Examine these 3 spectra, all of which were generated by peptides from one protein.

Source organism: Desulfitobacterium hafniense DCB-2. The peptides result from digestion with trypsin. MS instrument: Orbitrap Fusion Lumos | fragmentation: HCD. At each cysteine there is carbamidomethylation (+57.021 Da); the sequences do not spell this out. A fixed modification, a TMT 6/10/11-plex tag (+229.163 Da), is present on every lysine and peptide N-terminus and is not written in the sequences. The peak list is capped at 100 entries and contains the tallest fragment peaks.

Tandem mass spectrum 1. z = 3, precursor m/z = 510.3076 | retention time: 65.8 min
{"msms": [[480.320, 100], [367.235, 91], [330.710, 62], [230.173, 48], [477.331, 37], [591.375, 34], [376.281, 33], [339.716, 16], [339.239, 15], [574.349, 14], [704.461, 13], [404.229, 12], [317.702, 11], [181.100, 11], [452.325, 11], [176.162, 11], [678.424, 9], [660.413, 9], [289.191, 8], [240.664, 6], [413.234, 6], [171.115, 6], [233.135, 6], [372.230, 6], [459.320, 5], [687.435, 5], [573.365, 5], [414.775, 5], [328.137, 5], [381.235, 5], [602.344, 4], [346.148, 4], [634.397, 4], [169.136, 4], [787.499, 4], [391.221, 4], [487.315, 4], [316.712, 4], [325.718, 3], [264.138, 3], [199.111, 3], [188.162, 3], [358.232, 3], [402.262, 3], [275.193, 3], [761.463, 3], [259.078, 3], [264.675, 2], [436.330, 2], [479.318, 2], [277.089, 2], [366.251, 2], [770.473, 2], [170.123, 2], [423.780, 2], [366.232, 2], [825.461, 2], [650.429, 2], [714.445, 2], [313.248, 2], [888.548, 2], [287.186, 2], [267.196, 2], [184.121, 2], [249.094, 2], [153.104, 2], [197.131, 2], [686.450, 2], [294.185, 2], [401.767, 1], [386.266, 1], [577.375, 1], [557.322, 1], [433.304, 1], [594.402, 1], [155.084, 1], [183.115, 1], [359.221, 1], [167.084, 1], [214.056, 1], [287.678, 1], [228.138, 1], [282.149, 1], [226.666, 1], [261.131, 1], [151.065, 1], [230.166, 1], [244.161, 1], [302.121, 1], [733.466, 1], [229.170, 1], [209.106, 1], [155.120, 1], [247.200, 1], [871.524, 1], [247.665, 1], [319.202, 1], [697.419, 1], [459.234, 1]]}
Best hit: HLPTM[+15.9949]LNTK
ID confidence: 0.99
Fragment assignments: y1 +K = 376.281 | y2 +T = 477.331 | y3 +N = 591.375 | y4 +L = 704.461 | b1 +H = 367.235 | b1++ = 184.121 | b2 +L = 480.320 | b2++ = 240.664 | b3 +P = 577.375 | b3++ = 289.191 | b4 +T = 678.424 | b4++ = 339.716 | b5 +M[+15.9949] = 825.461 | b5++ = 413.234 | y2-H2O = 459.320 | y2-H2O++ = 230.166 | y3-H2O = 573.365 | y3-NH3 = 574.349 | y3-H2O++ = 287.186 | y3-NH3++ = 287.678 | y4-H2O = 686.450 | y4-NH3 = 687.435 | y5-CH4SO = 787.499 | y6-CH4SO = 888.548 | b4-H2O = 660.413 | b4-H2O++ = 330.710 | b5-CH4SO = 761.463 | b5-H2O++ = 404.229 | a1 = 339.239 | a2 = 452.325 | a4 = 650.429 | int(PT-CO) = 171.115 | int(PT-H2O) = 181.100 | int(PT) = 199.111 | int(LN) = 228.138 | int(M[+15.9949]L-CO) = 233.135 | int(TM[+15.9949]) = 249.094 | int(M[+15.9949]L) = 261.131 | int(PTM[+15.9949]-H2O) = 328.137 | int(PTM[+15.9949]) = 346.148 | int(LPTM[+15.9949]) = 459.234 | tag ion = 230.173

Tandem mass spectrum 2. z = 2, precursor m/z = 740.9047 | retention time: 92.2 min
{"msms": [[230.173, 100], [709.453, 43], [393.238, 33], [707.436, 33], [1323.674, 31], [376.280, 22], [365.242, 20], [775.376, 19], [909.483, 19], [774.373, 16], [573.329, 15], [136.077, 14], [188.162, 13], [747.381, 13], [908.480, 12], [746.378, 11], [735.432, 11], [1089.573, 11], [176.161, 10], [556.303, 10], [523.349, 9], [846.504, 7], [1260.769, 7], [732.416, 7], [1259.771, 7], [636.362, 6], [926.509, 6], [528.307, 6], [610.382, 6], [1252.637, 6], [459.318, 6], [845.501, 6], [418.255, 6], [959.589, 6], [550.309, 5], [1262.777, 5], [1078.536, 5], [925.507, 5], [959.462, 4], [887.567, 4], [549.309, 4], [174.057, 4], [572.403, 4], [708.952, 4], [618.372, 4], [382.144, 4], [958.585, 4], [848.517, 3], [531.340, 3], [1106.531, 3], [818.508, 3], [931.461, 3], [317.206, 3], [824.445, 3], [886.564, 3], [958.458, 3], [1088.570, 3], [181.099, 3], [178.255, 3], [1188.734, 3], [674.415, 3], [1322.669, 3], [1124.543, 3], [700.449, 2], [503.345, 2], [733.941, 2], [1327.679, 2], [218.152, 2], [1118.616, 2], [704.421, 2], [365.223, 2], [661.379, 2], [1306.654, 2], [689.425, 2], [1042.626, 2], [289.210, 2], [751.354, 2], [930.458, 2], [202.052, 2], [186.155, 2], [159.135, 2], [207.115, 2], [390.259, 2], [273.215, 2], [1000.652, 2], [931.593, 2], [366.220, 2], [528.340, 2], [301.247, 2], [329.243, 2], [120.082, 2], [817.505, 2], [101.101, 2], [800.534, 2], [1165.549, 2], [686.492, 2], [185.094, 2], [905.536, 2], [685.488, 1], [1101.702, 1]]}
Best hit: YYW[+31.9898]PSFK
ID confidence: 0.90
Fragment assignments: y1 +K = 376.280 | y2 +F = 523.349 | y3 +S = 610.382 | y4 +P = 707.436 | y5 +W[+31.9898] = 925.507 | y6 +Y = 1088.570 | b1 +Y = 393.238 | b2 +Y = 556.303 | b3 +W[+31.9898] = 774.373 | b5 +PS = 958.458 | y4-H2O = 689.425 | y5-NH3 = 908.480 | a1 = 365.242 | a2 = 528.307 | a3 = 746.378 | imm. F = 120.082 | imm. Y = 136.077 | tag ion = 230.173

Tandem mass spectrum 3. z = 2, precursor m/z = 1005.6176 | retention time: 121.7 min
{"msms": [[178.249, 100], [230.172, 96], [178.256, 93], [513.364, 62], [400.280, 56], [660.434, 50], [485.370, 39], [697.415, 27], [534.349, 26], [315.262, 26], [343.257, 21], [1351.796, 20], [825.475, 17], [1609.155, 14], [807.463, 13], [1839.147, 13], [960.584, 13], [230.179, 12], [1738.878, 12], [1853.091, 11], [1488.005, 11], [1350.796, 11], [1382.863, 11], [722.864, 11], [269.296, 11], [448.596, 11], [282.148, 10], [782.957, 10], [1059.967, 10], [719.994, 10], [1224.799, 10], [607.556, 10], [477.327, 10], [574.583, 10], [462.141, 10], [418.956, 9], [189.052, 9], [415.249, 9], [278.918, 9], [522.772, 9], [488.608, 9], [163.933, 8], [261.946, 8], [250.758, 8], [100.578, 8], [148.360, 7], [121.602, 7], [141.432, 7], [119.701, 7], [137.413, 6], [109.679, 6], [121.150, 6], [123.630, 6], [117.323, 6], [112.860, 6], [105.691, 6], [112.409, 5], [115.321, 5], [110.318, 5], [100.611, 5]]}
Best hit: IGLFPTTLLQYGTK
ID confidence: 0.99
Fragment assignments: y2 +TK = 477.327 | y3 +G = 534.349 | y4 +Y = 697.415 | y5 +Q = 825.475 | y10 = 1350.796 | b1 +I = 343.257 | b2 +G = 400.280 | b3 +L = 513.364 | b4 +F = 660.434 | y5-H2O = 807.463 | a1 = 315.262 | a3 = 485.370 | tag ion = 230.172

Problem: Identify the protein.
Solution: Uroporphyrinogen decarboxylase (URO-D) domain-containing protein (Dhaf_0721, B8FVZ9).

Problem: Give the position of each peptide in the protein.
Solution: HLPTMLNTK (247-255), YYWPSFK (260-266), IGLFPTTLLQYGTK (325-338).

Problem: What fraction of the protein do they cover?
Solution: covered=30; length=391 residues; coverage=8%